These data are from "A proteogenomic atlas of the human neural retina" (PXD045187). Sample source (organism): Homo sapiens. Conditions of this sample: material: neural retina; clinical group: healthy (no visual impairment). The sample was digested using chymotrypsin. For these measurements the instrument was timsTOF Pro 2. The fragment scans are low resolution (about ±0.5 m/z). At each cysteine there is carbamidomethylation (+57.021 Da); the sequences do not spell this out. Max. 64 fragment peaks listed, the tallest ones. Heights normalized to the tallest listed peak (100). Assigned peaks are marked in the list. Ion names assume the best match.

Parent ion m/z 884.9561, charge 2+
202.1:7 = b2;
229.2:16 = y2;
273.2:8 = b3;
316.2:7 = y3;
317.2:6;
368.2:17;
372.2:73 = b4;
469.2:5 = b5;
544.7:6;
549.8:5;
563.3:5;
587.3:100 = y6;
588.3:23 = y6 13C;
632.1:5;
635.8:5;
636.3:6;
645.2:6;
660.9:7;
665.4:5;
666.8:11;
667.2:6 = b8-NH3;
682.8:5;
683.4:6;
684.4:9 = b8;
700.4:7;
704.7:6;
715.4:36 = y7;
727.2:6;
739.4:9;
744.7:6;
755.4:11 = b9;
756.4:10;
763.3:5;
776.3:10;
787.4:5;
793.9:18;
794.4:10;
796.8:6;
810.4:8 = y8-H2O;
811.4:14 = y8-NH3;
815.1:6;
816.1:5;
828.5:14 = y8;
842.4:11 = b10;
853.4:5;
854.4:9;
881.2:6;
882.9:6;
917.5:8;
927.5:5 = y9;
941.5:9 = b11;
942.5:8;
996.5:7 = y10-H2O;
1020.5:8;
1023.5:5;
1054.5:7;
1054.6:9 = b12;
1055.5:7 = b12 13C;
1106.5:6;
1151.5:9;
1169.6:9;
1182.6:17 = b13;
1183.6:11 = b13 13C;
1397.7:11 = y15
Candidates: {"NSAVPSAGASVIQPSSSPL": "very high"}
Elemental formula: C75H125N21O28
Precursor mass error: -1.5 ppm
Intensity explained: 59%
Bond coverage: 12 of 18
Protein match: Reticulon-4 (RTN4, Q9NQC3)
Taxon: Homo sapiens
Residues whose order the peaks leave open: N1-S2, S6-G8, P14-S16, P18-L19